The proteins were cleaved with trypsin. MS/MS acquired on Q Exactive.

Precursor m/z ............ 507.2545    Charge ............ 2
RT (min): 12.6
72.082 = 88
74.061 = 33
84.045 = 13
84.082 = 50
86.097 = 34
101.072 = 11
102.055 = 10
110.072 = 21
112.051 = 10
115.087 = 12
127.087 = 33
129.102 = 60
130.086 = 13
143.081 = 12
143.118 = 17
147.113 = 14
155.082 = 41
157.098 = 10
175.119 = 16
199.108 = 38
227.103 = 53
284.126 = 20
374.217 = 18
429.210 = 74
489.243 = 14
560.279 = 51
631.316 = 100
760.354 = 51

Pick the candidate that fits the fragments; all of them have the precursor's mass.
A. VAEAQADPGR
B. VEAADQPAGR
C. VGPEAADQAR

VGPEAADQAR, choice C. Matched b and y ions stand at 1 for A, 1 for B and 8 for C.

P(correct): 0.99
Peak identities: 72.082 Imm-V | 84.045 Imm-E-18 | 101.072 Imm-Q | 102.055 Imm-E | 115.087 internal AA-28 | 127.087 internal GP-28 | 129.102 a2 | 143.081 internal AA | 155.082 internal GP | 157.098 b2 | 175.119 y1 | 199.108 internal PE-28 | 227.103 internal PE | 284.126 internal GPE | 374.217 y3 | 429.210 y8^2 | 489.243 y4 | 560.279 y5 | 631.316 y6 | 760.354 y7